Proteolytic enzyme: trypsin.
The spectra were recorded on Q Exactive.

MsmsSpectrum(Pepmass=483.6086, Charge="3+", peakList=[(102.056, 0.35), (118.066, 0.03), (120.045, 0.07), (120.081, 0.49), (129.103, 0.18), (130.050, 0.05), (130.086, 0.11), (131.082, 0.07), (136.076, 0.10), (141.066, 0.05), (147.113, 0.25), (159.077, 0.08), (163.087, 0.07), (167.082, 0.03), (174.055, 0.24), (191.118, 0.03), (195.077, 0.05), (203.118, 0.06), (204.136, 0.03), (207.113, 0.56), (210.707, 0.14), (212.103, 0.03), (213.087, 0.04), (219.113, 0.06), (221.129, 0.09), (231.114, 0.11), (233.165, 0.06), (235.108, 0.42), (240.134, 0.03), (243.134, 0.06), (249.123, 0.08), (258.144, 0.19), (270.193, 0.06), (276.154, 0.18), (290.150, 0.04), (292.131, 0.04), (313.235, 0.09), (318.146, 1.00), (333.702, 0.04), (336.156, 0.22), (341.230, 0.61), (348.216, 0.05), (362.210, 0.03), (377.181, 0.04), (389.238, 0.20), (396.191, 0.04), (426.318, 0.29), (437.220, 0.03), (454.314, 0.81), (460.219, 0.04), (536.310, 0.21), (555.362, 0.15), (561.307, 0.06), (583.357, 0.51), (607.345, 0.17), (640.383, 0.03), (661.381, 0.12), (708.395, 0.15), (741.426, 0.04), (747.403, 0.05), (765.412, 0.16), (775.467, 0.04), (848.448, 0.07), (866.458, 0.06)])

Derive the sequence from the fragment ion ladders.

The neutral mass of the precursor (m/z 483.6086, 3+) is 1447.804 Da.

y series, read from the C-terminus, starting from water plus a proton (19.018):
y1 147.113: +128.095 = K
y2 276.154: +129.041 = E
y3 389.238: +113.084 = L/I
y4 536.310: +147.072 = F
y5 607.345: +71.035 = A
y6 708.395: +101.050 = T
y7 765.412: +57.017 = G
y8 866.458: +101.046 = T
The last y ion falls 582.35 short of MH+, which corresponds to residues left unassigned

b fragments, read from the N-terminus, starting with one proton (1.007):
b2 270.193: +269.186 = a gap consistent with L/I + R
b3 341.230: +71.037 = A
b4 454.314: +113.084 = L/I
b5 583.357: +129.043 = E
b7 741.426: +158.069 = a gap consistent with A + S, or G + T

What the steps support is (269.186 Da)ALETGTAFLEK; they leave the rest open. Mass does not tell L from I, so L stands for either.

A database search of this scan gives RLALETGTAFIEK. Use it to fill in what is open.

269.186 Da is RL, whose residues add up to 269.185.
Total: 1447.803 Da calculated, 1447.804 Da from the precursor.

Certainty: confident, 99%
Identified fragments: 147.113 = y1 +K; 276.154 = y2 +E; 389.238 = y3 +I; 536.310 = y4 +F; 607.345 = y5 +A; 708.395 = y6 +T; 765.412 = y7 +G; 866.458 = y8 +T; 270.193 = b2 +RL; 341.230 = b3 +A; 454.314 = b4 +L; 583.357 = b5 +E; 741.426 = b7 +TG; 129.103 = y1-H2O; 130.086 = y1-NH3; 258.144 = y2-H2O; 747.403 = y7-H2O; 848.448 = y8-H2O; 333.702 = b6-H2O²⁺; 362.210 = b7-H2O²⁺; 313.235 = a3; 426.318 = a4; 555.362 = a5; 131.082 = internal-TG-CO; 141.066 = internal-TG-H2O; 159.077 = internal-TG; 191.118 = internal-AF-CO; 219.113 = internal-AF; 243.134 = internal-LE; 377.181 = internal-GTAF; 102.056 = imm(E); 120.081 = imm(F)